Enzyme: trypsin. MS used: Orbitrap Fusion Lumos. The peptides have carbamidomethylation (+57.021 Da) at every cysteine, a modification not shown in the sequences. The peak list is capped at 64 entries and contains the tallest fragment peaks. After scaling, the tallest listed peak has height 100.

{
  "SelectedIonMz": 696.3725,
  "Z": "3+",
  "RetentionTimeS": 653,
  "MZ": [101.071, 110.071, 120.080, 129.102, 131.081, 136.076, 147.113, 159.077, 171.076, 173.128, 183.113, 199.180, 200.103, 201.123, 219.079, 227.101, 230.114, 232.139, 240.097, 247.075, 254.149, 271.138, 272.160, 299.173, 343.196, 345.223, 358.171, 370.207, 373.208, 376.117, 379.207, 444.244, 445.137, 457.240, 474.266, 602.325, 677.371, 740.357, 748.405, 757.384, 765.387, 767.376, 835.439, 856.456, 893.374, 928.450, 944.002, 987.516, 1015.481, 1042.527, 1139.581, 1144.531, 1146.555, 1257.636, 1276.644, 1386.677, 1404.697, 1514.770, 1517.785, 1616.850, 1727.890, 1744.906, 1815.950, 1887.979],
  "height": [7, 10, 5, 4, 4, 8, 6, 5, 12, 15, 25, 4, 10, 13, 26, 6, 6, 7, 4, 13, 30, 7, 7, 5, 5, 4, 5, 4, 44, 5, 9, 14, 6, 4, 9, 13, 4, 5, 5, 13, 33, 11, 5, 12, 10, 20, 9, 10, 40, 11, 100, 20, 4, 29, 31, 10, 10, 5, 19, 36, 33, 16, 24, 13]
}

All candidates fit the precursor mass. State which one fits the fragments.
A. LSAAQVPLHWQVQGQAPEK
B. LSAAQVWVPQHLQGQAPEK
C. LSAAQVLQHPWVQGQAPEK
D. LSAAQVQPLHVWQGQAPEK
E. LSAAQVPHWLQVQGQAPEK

Answer: C

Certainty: 99%
Fragment matches:
| m/z | ion |
|---|---|
| 101.071 | immonium Q |
| 110.071 | immonium H |
| 129.102 | y(1)-H2O |
| 131.081 | internal SA-CO |
| 147.113 | y(1) |
| 159.077 | internal SA |
| 173.128 | a(2) |
| 183.113 | b(2)-H2O |
| 200.103 | internal AQ |
| 201.123 | b(2) |
| 227.101 | internal PE |
| 230.114 | internal SAA |
| 254.149 | b(3)-H2O |
| 271.138 | internal AAQ |
| 272.160 | b(3) |
| 299.173 | internal AQV |
| 343.196 | b(4) |
| 358.171 | internal SAAQ |
| 370.207 | internal AAQV |
| 373.208 | y(3) |
| 379.207 | internal LQH |
| 444.244 | y(4) |
| 740.357 | y(7)-NH3 |
| 757.384 | y(7) |
| 856.456 | y(8) |
| 944.002 | y(17)++ |
| 987.516 | y(18)++ |
| 1042.527 | y(9) |
| 1139.581 | y(10) |
| 1276.644 | y(11) |
| 1386.677 | y(12)-H2O |
| 1404.697 | y(12) |
| 1517.785 | y(13) |
| 1616.850 | y(14) |
| 1727.890 | y(15)-NH3 |
| 1744.906 | y(15) |
| 1815.950 | y(16) |
Likely interfering peptide: DMESYYQEIGR/2 at m/z 695.80, with y(2) 232.139, b(2) 247.075, y(3) 345.223, b(3) 376.117, y(4) 474.266, y(5) 602.325, y(6) 765.387, y(7) 928.450, y(8) 1015.481, y(9) 1144.531